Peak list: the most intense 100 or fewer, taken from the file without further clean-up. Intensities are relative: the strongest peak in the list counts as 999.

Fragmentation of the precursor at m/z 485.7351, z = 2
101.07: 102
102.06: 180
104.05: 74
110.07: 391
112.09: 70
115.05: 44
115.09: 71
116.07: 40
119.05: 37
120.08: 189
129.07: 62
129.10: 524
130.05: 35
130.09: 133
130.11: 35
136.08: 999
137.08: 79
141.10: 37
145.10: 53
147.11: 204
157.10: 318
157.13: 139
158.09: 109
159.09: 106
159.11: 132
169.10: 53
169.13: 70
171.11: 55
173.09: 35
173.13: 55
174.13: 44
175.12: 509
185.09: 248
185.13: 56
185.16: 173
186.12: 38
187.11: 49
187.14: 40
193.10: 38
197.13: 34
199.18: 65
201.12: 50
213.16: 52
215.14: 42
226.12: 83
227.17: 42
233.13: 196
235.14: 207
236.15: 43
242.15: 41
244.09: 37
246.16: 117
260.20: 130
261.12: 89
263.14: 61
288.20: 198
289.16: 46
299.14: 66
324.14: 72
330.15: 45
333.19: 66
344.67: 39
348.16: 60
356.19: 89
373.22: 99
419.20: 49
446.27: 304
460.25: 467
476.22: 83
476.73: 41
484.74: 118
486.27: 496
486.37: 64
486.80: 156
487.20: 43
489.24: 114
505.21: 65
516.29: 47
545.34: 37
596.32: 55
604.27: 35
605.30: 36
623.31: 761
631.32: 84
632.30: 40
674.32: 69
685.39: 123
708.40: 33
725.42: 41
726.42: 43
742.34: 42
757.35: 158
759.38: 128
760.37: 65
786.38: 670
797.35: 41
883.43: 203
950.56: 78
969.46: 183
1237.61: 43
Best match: SPYYSPTR
Posterior probability: 99%
Precursor error: +0.1 ppm | Bond coverage: 6 of 7 | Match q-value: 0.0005 | Protein: PSP1 C-terminal domain-containing protein (Tb10.6k15.1070, Q38A41) | Order not fixed by the main ion series: P6-T7
Peak identities: 112.09 is immonium R-NH3, 136.08 is immonium Y, 137.08 is immonium Y isotope, 157.10 is a2, 158.09 is y1-NH3, 175.12 is y1, 185.09 is b2, 330.15 is b3-H2O, 348.16 is b3, 356.19 is y3-NH3, 373.22 is y3, 460.25 is y4, 605.30 is y5-H2O, 623.31 is y5, 786.38 is y6, 883.43 is y7

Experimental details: The sample analysed here came from Trypanosoma brucei. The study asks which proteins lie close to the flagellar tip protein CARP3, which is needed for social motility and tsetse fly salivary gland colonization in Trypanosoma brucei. Experimental condition: material: cells; time: bloodstream form. Peptides were generated by digestion with trypsin. The instrument in this experiment was Q Exactive. These are deconvoluted peaks, so an ion of higher charge, the precursor included, can appear at its 1+ m/z.